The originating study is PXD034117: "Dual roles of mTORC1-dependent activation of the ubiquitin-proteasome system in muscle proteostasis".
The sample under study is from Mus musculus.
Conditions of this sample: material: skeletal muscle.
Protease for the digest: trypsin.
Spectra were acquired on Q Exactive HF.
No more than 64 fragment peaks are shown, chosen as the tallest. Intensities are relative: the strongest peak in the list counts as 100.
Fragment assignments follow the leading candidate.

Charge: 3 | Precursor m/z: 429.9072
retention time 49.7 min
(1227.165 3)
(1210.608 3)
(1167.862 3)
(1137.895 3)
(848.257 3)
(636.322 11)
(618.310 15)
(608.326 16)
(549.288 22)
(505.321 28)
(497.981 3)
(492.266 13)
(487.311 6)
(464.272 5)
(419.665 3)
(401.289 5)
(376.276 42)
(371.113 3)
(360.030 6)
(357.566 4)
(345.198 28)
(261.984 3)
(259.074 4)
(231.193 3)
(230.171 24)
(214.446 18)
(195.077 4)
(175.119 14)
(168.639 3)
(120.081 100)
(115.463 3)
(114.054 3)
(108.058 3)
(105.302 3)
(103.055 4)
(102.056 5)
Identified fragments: y(1) (376.28) | y(2) (505.32) | b(1) (345.20) | b(2) (492.27) | b(3) (549.29) | b(4) (636.32) | y(2)-H2O (487.31) | b(4)-H2O (618.31) | a(2) (464.27) | a(4) (608.33) | imm. E (102.06) | imm. F (120.08) | tag ion (230.17)
Likeliest peptide: [+229.1629]-DFGSFEK[+229.1629]
Certainty: confident
Molecular formula: C54[13C]8H92N10[15N]2O17
Monoisotopic mass: 1286.6912 Da
Precursor error: +6.6 ppm
Cleavages seen: 6 of 6
Source protein: Superoxide dismutase [Mn], mitochondrial (Sod2, P09671)
Protein positions: 124-130
Precursor neutral mass: 1286.700 Da
Residues the ladder does not order: none